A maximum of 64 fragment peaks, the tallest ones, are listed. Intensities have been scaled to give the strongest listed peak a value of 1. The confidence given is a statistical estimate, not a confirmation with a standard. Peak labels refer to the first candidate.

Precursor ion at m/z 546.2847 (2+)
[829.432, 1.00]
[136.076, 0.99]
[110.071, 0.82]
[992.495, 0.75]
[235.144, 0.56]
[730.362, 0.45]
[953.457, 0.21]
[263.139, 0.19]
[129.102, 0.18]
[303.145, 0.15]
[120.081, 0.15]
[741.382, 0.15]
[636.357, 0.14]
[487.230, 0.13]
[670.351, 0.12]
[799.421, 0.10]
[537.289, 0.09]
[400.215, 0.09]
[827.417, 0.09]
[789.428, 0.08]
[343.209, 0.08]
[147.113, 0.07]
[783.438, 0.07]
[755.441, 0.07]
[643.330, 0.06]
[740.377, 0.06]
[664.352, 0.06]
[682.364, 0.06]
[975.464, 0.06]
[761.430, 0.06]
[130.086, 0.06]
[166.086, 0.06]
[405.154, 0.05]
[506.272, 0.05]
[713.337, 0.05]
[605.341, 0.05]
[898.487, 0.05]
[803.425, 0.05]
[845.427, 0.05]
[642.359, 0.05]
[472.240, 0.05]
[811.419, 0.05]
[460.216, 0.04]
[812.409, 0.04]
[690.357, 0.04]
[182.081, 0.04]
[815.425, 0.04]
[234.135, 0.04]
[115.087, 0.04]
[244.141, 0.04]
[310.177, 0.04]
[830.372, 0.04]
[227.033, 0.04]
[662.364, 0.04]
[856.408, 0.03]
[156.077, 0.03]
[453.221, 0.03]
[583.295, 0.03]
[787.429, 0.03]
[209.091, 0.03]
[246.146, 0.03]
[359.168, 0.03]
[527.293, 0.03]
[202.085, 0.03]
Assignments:
y1+ +F: 166.086
y2+ +H: 303.145
y4+ +PS: 487.230
y5+ +R: 643.330
y6+ +S: 730.362
y7+ +V: 829.432
y8+ +Y: 992.495
b2+ +VY: 263.139
b5+ +VSR: 605.341
b7+ +PS: 789.428
y6-NH3+: 713.337
y7-H2O+: 811.419
y7-NH3+: 812.409
y8-NH3+: 975.464
a2+: 235.144
a7+: 761.430
int SR: 244.141
int VSR: 343.209
int YVSR: 506.272
imm. H: 110.071
imm. F: 120.081
imm. Y: 136.076
Candidates:
#1 VYVSRPSHF (0.99)
Mods: none
Chemical formula: C51H74N14O13
Calculated mass: 1090.5560 Da
Protein: Signal transducer and activator of transcription 2 (STAT2, P52630)
Protein's organism: Homo sapiens
Observed mass: 1090.555 Da
Order not shown by the fragments: P6-S7

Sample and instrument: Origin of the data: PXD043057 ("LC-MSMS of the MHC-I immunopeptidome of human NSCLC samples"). The sample was obtained from Homo sapiens. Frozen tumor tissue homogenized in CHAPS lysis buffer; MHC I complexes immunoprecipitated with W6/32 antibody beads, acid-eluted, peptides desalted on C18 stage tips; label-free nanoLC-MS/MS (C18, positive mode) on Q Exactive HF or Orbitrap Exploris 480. Sample details: material: lung tumor tissue; clinical group: non-small cell lung carcinoma; extract: MHC class I immunoprecipitation (W6/32), eluted peptides. Measurement was carried out with no protease digestion.